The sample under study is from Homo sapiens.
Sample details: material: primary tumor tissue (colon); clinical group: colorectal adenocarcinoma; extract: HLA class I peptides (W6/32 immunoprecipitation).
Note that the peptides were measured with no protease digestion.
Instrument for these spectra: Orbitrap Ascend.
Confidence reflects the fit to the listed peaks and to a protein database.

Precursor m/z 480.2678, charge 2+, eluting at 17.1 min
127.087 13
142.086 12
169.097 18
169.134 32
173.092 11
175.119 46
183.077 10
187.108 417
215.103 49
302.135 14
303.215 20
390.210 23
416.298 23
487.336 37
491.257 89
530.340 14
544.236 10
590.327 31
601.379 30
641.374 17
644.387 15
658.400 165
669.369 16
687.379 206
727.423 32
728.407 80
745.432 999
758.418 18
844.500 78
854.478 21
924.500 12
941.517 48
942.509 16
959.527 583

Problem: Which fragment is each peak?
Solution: 175.119 y1+ +R, 303.215 y2+ +K, 416.298 y3+ +I, 487.336 y4+ +A, 601.379 y5+ +N, 658.400 y6+ +G, 745.432 y7+ +S, 844.500 y8+ +V, 215.103 b2+ +DV, 302.135 b3+ +S, 544.236 b6+ +GNA, 641.374 y6-NH3+, 727.423 y7-H2O+, 728.407 y7-NH3+, 187.108 a2+, 959.527 precursor+

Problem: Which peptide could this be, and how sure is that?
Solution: DVSGNAIKR, confident, 99%
Probably mixed in: EAAPVTGTGR, 2+, precursor 479.75. Ions: 390.210 y4+, 491.257 y5+, 590.327 y6+, 687.379 y7+, 758.418 y8+